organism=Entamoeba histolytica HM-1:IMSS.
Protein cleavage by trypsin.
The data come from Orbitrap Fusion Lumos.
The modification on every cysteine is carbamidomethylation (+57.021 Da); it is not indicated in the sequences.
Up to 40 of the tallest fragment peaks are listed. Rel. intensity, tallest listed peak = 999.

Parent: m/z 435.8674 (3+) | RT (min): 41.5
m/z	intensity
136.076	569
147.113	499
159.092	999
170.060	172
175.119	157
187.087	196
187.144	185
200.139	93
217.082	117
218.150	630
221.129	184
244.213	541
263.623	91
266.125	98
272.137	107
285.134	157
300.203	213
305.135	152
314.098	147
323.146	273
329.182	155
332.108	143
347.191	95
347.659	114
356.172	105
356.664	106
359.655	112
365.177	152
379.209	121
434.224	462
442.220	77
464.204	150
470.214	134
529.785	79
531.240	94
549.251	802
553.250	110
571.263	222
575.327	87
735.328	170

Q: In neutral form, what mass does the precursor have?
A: Take the m/z, subtract 1.00728, multiply what remains by 3, and you get 1304.580 Da.

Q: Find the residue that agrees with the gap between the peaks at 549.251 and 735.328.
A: With a residue mass of 186.079, tryptophan (W) matches the gap of 186.077.

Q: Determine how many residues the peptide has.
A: A total of 11 residues.

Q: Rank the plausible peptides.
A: GQHFTWDSEAK
Certainty: 99%
Close rivals: nothing close

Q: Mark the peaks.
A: 147.113 (y1), 159.092 (Imm-W), 200.139 (y2-18), 217.082 (int SE), 218.150 (y2), 266.125 (y5-18^2+), 285.134 (int HF), 305.135 (b3-18), 314.098 (int DSE-18), 323.146 (b3), 329.182 (y3-18), 332.108 (int DSE), 347.191 (y3), 359.655 (y6-17^2+), 434.224 (y4), 442.220 (a4), 470.214 (b4), 531.240 (y5-18), 549.251 (y5), 553.250 (b5-18), 571.263 (b5), 735.328 (y6)

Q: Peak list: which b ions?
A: b3, b4 and b5.

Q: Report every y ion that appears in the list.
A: y1, y2, y3, y4, y5 and y6.